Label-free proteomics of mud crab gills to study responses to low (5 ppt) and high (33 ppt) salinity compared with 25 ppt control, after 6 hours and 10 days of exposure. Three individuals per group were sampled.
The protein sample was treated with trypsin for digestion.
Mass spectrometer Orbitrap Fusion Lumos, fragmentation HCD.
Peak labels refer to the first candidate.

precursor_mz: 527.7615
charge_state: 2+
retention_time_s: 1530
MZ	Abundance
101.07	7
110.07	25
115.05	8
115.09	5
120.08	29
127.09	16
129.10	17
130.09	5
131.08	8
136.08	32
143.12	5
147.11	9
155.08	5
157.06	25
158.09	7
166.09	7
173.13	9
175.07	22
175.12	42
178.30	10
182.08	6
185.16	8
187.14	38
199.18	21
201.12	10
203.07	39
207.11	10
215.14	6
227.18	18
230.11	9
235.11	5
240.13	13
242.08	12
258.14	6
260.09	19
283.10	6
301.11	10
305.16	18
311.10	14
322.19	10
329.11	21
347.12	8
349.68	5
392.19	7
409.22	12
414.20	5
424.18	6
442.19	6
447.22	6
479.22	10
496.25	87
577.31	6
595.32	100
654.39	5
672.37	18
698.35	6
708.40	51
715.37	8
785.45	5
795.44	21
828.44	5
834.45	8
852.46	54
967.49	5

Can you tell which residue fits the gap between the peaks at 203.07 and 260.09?
The spacing comes out at 57.02. That corresponds to glycine (G), residue mass 57.02.

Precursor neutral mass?
1053.508 Da, where the mass equals 2 times (m/z − 1.00728).

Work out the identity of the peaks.
175.12 y1 +R | 322.19 y2 +F | 409.22 y3 +S | 496.25 y4 +S | 595.32 y5 +V | 708.40 y6 +L | 795.44 y7 +S | 852.46 y8 +G | 967.49 y9 +D | 203.07 b2 +SD | 260.09 b3 +G | 347.12 b4 +S | 158.09 y1-NH3 | 305.16 y2-NH3 | 392.19 y3-NH3 | 479.22 y4-NH3 | 577.31 y5-H2O | 834.45 y8-H2O | 242.08 b3-H2O | 329.11 b4-H2O | 442.19 b5-H2O | 175.07 a2 | 173.13 int SL-CO | 201.12 int SL | 207.11 int SF-CO | 235.11 int SF | 240.13 int GSL-H2O | 258.14 int GSL | 120.08 Imm-F

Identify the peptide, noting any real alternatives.
SDGSLVSSFR [99%]

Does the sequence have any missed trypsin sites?
No missed sites.

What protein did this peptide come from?
Uncharacterized protein (O3P69_004215, A0AAW0UFM1), residues 20 to 29.